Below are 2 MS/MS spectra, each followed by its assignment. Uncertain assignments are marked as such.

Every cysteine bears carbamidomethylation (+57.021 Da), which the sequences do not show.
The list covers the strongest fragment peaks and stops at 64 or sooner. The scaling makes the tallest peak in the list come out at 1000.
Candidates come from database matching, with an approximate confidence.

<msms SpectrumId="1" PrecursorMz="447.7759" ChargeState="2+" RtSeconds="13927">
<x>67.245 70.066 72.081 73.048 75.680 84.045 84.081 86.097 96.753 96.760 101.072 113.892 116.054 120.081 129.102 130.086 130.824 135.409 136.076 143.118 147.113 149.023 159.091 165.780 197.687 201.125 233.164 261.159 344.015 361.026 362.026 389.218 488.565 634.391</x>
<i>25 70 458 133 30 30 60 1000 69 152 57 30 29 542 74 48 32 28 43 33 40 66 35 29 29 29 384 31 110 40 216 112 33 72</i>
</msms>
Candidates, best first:
1. LFLIFNK	moderate, 80%
Ions assigned: immonium K-NH3 (84.081), immonium L/I (86.097), immonium F (120.081), y1-H2O (129.102), y1-NH3 (130.086), y1 (147.113), a2 (233.164), b2 (261.159), b5 (634.391)

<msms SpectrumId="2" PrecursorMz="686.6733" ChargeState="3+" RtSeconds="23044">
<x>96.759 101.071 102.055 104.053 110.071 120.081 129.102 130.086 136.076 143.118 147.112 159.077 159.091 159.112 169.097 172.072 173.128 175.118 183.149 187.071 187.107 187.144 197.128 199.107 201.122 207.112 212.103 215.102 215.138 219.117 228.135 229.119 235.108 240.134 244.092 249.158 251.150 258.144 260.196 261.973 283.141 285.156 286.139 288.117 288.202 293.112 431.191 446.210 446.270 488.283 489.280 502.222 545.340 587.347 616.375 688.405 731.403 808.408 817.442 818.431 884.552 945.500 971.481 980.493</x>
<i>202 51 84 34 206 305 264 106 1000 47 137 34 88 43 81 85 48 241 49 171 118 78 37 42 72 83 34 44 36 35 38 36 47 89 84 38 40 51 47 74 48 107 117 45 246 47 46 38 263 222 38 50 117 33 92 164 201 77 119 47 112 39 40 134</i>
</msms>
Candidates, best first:
1. EGVYAYLGGPAYETVAELR	strong, 90%
Elemental formula: C94H140N22O30
Ions assigned: a1 (102.055), immonium Y (136.076), a2 (159.077), y1 (175.118), b2 (187.071), int GGP (212.103), int LGG (228.135), a3 (258.144), int GGPA (283.141), b3 (286.139), y2 (288.202), b4-H2O (431.191), y4 (488.283), b5-H2O (502.222), y5 (587.347), y6 (688.405), y7 (817.442), y8 (980.493)
Likely interfering peptide: VSFDLSEYTADVDAVGTLR, 3+, precursor 686.67. Ions: b2 (187.107), y4 (446.270), y5 (545.340), y6 (616.375), y7 (731.403), y9 (945.500)

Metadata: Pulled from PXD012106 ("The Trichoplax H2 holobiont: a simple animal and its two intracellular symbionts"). The sample was taken from Trichoplax sp. H2. Sample conditions: material: whole animals. Proteolytic enzyme: trypsin. Acquisition details: instrument Q Exactive, fragmentation HCD.